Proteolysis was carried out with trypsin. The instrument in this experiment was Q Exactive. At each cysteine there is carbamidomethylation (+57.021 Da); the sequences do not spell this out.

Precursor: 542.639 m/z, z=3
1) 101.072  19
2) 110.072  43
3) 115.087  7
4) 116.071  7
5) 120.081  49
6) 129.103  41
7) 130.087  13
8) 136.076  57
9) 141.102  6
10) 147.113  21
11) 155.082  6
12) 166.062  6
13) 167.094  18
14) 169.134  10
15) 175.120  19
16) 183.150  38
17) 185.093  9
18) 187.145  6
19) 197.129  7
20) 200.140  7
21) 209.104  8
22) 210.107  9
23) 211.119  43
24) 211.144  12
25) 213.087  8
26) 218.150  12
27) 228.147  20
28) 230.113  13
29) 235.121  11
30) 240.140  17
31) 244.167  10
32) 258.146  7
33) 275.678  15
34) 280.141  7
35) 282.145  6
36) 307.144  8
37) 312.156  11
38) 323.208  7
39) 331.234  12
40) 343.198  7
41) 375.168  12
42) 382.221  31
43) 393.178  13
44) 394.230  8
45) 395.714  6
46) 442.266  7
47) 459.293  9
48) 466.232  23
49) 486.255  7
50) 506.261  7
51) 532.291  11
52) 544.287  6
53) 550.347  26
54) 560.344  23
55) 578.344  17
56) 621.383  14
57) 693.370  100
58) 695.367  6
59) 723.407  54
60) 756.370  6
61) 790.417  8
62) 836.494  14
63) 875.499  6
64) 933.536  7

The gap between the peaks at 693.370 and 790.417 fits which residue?
Spacing 97.047 -> proline (P), residue mass 97.053.

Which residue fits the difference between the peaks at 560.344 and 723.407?
For a gap of 163.063, the match is tyrosine (Y), with residue mass 163.063.

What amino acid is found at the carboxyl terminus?
The residue is lysine (K).

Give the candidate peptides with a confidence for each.
ARPGPVDPIYTQLAK (99%)

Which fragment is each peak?
imm. Q = 101.072, y1-H2O = 129.103, y1-NH3 = 130.087, imm. Y = 136.076, y1 = 147.113, int. PG = 155.082, int. PV-CO = 169.134, int. PI-CO = 183.150, int. DP-CO = 185.093, int. PV = 197.129, y2-H2O = 200.140, b2-NH3 = 211.119, int. PI = 211.144, int. DP = 213.087, y2 = 218.150, b2 = 228.147, int. TQ = 230.113, b5++ = 240.140, int. PVD = 312.156, y3 = 331.234, int. TQL = 343.198, int. YTQ-H2O = 375.168, b4 = 382.221, int. YTQ = 393.178, b8++ = 395.714, y4-NH3 = 442.266, y4 = 459.293, int. PGPVD = 466.232, int. IYTQ = 506.261, a6 = 550.347, y5 = 560.344, b6 = 578.344, b7 = 693.370, y6 = 723.407, b8 = 790.417, y7 = 836.494, y8 = 933.536

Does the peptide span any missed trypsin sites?
No, none.

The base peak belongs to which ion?
The peak at m/z 693.370 is assigned to b7, which represents the first 7 residues (ARPGPVD), charge 1+.

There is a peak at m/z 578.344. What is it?
You are looking at b6 at m/z 578.344, which corresponds to the first 6 residues (ARPGPV), charge 1+.

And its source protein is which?
Aldo-keto reductase family 1 member C13 (mig-5, Q1K5R1), residues 234 to 248.